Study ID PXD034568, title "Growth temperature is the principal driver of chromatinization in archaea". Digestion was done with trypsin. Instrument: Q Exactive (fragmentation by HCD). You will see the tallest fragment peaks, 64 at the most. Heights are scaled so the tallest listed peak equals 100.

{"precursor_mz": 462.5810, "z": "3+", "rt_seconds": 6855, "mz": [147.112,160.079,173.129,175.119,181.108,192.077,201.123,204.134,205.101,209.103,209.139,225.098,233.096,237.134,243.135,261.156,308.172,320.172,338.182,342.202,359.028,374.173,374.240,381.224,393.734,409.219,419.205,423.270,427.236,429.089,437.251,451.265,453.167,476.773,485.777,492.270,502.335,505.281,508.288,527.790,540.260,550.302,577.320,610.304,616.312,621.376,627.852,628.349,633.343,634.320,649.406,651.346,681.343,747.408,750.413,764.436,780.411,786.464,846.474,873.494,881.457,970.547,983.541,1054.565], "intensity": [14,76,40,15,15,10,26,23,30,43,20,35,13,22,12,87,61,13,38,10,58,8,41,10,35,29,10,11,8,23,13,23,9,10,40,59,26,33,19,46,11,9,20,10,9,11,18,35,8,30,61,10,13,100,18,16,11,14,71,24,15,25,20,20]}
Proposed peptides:
1) MTVGHILEMIGGK, high, 99%
PTMs: none
Formula: C60H104N16O17S2
Calculated mass: 1384.7207 Da
Share of listed intensity explained: 34%
Bond coverage: 10 of 12
Stretches of unproven order: G4-I6
Labelled peaks:
147.11,y1 +K
204.13,y2 +G
261.16,y3 +G
374.24,y4 +I
505.28,y5 +M
634.32,y6 +E
747.41,y7 +L
1054.57,y10 +GHI
527.79,y10^2
577.32,y11^2 +V
627.85,y12^2 +T
233.10,b2 +MT
320.17,b6^2
881.46,b8 +LE
616.31,y6-H2O
205.10,a2
308.17,internal GHI
374.17,internal LEM